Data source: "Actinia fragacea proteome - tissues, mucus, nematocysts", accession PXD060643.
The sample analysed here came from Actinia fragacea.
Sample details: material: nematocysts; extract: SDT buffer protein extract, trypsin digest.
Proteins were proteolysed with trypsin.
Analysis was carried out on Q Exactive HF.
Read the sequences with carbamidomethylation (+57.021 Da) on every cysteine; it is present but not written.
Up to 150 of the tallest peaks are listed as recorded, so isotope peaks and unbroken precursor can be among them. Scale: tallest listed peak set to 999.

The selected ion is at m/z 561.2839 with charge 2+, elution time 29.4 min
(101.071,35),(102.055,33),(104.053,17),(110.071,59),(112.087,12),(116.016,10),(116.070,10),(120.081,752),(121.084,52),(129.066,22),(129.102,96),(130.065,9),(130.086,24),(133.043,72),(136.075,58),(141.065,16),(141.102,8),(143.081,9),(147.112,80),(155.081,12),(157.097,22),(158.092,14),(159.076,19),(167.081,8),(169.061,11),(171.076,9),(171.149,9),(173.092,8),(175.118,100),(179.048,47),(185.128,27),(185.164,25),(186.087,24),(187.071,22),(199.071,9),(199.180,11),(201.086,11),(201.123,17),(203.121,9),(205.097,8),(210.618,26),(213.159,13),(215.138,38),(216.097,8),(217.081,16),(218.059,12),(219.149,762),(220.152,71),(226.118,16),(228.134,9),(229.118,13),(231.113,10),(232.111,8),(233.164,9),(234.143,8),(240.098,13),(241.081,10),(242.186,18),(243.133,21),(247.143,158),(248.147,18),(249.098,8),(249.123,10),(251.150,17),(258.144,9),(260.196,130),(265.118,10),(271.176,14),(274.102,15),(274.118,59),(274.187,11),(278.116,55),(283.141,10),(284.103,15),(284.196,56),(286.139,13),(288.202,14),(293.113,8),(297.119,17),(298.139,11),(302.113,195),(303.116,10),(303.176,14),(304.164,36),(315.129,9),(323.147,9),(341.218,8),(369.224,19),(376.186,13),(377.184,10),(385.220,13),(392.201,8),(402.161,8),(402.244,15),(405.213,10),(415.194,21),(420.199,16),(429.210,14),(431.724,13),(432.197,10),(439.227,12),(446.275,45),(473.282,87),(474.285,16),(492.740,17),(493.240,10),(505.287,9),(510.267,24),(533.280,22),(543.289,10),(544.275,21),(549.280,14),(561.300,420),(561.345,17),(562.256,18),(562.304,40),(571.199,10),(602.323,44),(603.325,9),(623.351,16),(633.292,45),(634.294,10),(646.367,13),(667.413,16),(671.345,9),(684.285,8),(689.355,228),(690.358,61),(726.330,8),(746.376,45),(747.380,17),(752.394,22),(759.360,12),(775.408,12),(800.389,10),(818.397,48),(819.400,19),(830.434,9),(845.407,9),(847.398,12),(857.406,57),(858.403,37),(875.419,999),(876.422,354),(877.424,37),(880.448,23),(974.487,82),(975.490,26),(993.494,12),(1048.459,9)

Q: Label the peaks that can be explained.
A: y1+ +R 175.12, y2+ +I 288.20, y3+ +N 402.24, y4+ +A 473.28, y5+ +E 602.32, y6+ +S 689.36, y7+ +E 818.40, y8+ +G 875.42, y9+ +V 974.49, b2+ +FV 247.14, b3+ +G 304.16, y1-NH3+ 158.09, y2-NH3+ 271.18, y3-NH3+ 385.22, y6-H2O+ 671.35, y7-H2O+ 800.39, y8-H2O+ 857.41, y8-H2O++ 429.21, b4-H2O+ 415.19, a2+ 219.15, int(VG-CO) 129.10, int(VG) 157.10, int(GE-CO) 159.08, int(GE-H2O) 169.06, int(EA-CO) 173.09, int(AN) 186.09, int(GE) 187.07, int(ES-H2O) 199.07, int(EA) 201.09, int(ES) 217.08, int(NI) 228.13, int(GES) 274.10, int(VGE) 286.14, int(EAN-H2O) 297.12, int(EAN) 315.13, int(SEAN) 402.16, imm(E) 102.06, imm(R-NH3) 112.09, imm(F) 120.08, imm(F) isotope 121.08, a2+ isotope 220.15, b2+ isotope 248.15, y4+ isotope 474.29, y5+ isotope 603.33, y6+ isotope 690.36, y7+ isotope 819.40, y8-H2O+ isotope 858.40, y8+ isotope 876.42, y8+ 2nd isotope 877.42, y9+ isotope 975.49

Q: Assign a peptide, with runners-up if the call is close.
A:
1. FVGESEANIR (confidence 99%)

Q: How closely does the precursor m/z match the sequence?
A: The expected m/z is 561.2829, making the error +1.7 ppm.

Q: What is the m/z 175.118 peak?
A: You are looking at y1+ at m/z 175.118, which corresponds to the last residue (R), charge 1+.

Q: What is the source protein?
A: Vesicle-fusing ATPase (LOC116306047, A0A6P8IX45, Actinia tenebrosa), residues 292 to 301; it is shared, with other genes numbering 1.